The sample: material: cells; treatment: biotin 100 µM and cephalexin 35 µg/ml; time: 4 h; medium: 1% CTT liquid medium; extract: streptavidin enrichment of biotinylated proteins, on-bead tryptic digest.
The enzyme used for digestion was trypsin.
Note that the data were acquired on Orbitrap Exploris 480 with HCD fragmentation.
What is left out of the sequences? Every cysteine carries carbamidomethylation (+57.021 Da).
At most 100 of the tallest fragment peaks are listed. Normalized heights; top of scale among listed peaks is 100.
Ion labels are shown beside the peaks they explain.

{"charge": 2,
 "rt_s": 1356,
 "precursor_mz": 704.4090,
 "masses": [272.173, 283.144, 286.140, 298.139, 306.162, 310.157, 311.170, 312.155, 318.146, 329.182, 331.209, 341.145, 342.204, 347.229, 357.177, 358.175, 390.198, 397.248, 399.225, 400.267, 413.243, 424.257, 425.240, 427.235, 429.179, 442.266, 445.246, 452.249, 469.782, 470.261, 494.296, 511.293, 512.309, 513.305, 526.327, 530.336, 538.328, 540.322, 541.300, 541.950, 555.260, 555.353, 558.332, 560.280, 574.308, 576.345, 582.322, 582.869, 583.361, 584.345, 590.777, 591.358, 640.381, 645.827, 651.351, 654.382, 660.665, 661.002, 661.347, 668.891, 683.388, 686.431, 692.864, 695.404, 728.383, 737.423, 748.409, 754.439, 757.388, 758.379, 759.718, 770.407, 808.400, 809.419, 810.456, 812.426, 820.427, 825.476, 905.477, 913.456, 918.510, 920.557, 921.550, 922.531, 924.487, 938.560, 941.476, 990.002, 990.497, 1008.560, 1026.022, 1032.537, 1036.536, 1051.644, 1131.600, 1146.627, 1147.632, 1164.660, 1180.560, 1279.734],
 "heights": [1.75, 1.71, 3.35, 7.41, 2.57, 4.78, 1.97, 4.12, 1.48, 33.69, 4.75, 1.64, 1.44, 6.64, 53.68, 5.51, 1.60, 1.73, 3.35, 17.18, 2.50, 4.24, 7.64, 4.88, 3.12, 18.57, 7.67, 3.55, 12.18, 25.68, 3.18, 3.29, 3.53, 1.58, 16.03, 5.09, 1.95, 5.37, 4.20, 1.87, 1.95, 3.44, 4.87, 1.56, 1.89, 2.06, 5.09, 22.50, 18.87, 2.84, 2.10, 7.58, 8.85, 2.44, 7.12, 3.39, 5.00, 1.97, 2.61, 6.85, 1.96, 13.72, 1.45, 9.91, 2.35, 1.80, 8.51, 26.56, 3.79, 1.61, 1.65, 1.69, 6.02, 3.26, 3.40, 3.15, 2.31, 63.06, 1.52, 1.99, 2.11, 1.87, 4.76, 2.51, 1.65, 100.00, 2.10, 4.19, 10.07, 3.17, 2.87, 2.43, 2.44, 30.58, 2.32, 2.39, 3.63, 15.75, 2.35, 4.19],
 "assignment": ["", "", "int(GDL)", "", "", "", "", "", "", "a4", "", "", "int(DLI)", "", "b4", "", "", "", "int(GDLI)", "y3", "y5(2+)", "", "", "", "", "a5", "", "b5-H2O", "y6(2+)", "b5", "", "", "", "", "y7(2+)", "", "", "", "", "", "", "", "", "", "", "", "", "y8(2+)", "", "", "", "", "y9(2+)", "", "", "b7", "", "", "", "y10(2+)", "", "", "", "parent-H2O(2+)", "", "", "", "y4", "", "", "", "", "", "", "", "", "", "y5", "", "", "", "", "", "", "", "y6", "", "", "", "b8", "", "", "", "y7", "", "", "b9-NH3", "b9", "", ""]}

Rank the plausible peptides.
AGDLILAK(+226.08)RPK (0.90)

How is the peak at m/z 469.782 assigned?
m/z 469.782 is assigned as y6(2+), that is, the last 6 residues (LAKRPK), charge 2+.

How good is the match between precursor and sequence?
The calculated m/z equals 704.4107; accordingly, the error equals -2.4 ppm.